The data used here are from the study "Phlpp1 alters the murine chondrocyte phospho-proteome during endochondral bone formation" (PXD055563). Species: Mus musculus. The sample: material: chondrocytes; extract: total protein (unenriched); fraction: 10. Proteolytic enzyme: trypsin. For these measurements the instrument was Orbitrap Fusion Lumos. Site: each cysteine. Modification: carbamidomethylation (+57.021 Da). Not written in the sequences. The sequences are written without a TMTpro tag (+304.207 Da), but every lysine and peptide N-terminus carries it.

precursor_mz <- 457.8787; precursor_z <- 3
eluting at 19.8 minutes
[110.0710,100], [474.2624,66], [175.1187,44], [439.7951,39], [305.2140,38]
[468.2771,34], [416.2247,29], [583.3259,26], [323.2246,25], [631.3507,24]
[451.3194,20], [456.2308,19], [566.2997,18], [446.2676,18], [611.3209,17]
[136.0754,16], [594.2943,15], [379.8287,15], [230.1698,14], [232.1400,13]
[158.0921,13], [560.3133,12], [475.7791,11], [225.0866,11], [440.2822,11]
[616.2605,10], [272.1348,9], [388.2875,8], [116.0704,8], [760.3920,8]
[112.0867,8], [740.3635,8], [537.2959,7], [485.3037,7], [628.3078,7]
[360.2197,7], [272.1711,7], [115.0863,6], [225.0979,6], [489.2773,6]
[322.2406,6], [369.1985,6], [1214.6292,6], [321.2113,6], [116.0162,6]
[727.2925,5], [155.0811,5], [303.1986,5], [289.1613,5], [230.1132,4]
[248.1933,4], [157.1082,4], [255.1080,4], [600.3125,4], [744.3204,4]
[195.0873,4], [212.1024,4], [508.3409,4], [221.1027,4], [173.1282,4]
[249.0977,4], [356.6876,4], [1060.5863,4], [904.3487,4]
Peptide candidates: {"YCQCSHGR": "secure"}
Modifications: only the fixed ones | Chemical formula: C49[13C]7H87N17[15N]2O17S2 | Theoretical neutral mass: 1370.6144 Da | Backbone bonds with an ion: 7 of 7 | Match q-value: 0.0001 | Protein: Scavenger receptor class F member 2 (Scarf2, P59222) | Location: 235-242 | Measured neutral mass: 1370.614 Da
Annotated peaks: 175.1187 (y1 +R); 232.1400 (y2 +G); 369.1985 (y3 +H); 456.2308 (y4 +S); 616.2605 (y5 +C); 744.3204 (y6 +Q); 904.3487 (y7 +C); 468.2771 (b1 +Y); 628.3078 (b2 +C); 157.1082 (y1-18); 158.0921 (y1-17); 727.2925 (y6-17); 440.2822 (a1); 600.3125 (a2); 110.0710 (imm. H); 112.0867 (imm. R-17); 136.0754 (imm. Y); 305.2140 (whole tag)